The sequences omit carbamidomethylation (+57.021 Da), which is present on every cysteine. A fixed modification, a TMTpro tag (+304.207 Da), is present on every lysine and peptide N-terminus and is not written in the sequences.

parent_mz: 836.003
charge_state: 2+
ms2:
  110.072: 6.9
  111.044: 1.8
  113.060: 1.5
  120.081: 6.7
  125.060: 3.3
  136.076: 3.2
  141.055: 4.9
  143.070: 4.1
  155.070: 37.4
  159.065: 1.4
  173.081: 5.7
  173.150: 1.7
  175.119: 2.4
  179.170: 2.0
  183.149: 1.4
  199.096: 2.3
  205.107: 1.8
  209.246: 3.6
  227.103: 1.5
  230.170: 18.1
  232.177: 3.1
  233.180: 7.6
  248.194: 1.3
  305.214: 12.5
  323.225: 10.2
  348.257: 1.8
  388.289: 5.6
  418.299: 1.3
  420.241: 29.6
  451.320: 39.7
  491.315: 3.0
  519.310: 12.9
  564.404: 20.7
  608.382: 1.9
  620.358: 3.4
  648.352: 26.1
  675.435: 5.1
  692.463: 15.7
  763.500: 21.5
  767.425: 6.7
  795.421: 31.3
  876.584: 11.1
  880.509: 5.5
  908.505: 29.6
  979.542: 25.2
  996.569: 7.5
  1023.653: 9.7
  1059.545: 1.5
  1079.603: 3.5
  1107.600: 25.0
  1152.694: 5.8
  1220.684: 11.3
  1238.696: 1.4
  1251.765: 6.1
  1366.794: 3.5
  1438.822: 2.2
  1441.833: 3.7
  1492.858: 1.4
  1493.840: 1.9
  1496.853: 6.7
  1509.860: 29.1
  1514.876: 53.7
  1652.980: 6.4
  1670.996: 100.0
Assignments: 1670.996 precursor, 451.320 y1, 795.421 b4, 908.505 b5, 420.241 b1, 648.352 b3, 979.542 b6, 1107.600 b7, 763.500 y4, 564.404 y2, 692.463 y3, 519.310 b2, 305.214 tag ion, 1220.684 b8, 876.584 y5, 1023.653 y6, 120.081 imm(F), 767.425 a4, 1251.765 y8, 1152.694 y7, 880.509 a5, 675.435 y3-NH3, 1079.603 a7, 620.358 a3, 491.315 a2
Proposed peptide: DVEFLAQLK [near certain]
Modifications: only the fixed ones
Intensity explained: 65%
Backbone bonds with an ion: 8 of 8
Observed mass: 1669.991 Da
Residues the ladder does not order: none

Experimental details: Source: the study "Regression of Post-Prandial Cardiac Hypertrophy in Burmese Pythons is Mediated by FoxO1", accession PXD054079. This sample is of Python bivittatus origin. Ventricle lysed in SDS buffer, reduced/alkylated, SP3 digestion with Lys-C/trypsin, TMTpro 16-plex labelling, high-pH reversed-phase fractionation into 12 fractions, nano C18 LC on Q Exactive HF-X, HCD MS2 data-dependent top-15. Recorded for this sample: material: heart ventricle tissue; mixed: pooled feeding timepoints (TMT multiplex). enzyme=trypsin. Data acquired on Q Exactive HF-X. Where isotope peaks gave a fragment's charge, it was converted to its singly charged m/z.